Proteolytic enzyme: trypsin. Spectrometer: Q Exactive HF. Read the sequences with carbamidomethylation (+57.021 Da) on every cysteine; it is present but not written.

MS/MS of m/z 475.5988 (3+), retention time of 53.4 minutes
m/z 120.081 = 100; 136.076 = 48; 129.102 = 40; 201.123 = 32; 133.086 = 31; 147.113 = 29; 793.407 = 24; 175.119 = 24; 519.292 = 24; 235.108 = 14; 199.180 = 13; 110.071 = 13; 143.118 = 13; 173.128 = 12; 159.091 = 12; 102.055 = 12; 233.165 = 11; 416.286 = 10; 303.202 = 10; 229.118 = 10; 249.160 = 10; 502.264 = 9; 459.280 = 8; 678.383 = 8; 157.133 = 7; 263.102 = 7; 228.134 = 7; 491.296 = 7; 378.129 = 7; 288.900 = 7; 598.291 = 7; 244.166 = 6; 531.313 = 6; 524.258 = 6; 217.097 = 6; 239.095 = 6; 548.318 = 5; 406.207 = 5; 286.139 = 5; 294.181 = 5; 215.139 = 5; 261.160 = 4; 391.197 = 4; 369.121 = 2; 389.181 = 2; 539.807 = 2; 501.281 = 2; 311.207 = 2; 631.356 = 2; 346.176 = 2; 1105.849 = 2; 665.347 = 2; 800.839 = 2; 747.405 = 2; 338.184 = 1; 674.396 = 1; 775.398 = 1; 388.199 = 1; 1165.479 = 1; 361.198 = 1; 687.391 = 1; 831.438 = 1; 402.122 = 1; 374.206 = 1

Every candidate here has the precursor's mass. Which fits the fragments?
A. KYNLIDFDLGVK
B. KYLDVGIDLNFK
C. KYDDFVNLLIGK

Choice A (KYNLIDFDLGVK). Ion types: b and y; matched: 10 for A, 3 for B and 1 for C.

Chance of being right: 0.99
Annotation: 147.113 = y1, 303.202 = y3, 416.286 = y4, 531.313 = y5, 678.383 = y6, 793.407 = y7, 406.207 = b3, 519.292 = b4, 747.405 = b6, 374.206 = b6(2+), 129.102 = y1-H2O, 775.398 = y7-H2O, 388.199 = b3-H2O, 389.181 = b3-NH3, 501.281 = b4-H2O, 502.264 = b4-NH3, 491.296 = a4, 201.123 = internal ID-CO, 228.134 = internal NL, 229.118 = internal ID, 235.108 = internal DF-CO, 263.102 = internal DF, 286.139 = internal DLG, 378.129 = internal DFD, 391.197 = internal YNL, 120.081 = Imm-F, 136.076 = Imm-Y